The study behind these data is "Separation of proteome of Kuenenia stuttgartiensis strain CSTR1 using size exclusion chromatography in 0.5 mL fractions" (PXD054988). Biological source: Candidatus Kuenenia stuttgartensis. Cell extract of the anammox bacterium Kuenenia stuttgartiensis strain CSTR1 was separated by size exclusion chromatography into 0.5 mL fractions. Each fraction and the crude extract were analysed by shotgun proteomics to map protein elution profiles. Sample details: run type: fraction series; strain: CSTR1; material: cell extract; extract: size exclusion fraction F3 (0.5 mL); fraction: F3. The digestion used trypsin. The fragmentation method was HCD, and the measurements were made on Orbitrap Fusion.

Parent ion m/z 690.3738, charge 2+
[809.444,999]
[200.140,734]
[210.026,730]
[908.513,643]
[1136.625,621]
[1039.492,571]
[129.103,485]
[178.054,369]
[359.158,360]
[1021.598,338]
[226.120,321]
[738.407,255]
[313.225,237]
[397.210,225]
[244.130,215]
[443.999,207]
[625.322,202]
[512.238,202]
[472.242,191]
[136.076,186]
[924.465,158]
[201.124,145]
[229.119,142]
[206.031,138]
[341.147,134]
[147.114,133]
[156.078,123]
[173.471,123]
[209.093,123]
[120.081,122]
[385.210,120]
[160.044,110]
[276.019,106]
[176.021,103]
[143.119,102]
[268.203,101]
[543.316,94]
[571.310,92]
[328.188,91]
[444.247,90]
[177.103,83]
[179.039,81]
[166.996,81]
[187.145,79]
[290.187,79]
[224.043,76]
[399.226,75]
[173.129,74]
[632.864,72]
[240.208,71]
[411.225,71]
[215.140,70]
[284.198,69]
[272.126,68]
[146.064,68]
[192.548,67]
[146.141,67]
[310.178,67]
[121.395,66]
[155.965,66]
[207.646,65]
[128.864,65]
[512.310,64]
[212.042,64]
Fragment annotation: 147.114 y(1) +K; 310.178 y(2) +Y; 397.210 y(3) +S; 512.238 y(4) +D; 625.322 y(5) +L; 738.407 y(6) +L; 809.444 y(7) +A; 908.513 y(8) +V; 1021.598 y(9) +L; 1136.625 y(10) +D; 632.864 y(11) 2+ +K; 244.130 b(2) +DK; 359.158 b(3) +D; 472.242 b(4) +L; 571.310 b(5) +V; 129.103 y(1)-H2O; 226.120 b(2)-H2O; 341.147 b(3)-H2O; 444.247 a(4); 543.316 a(5); 201.124 int(DL-CO); 229.119 int(DL); 284.198 int(LVA); 328.188 int(DLV); 399.226 int(DLVA); 136.076 imm. Y
Proposed peptide: DKDLVALLDSYK (confidence 99%)
PTMs: none
Calculated monoisotopic mass: 1378.7344 Da
Precursor mass error: -1.0 ppm
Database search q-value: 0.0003
Protein: Putative Na(+)-translocating NADH-quinone reductase subunit F (NqrF, Q1Q254)
Location: 533-544
Protein's organism: Kuenenia stuttgartiensis
Neutral mass: 1378.733 Da
Residues whose order the peaks leave open: none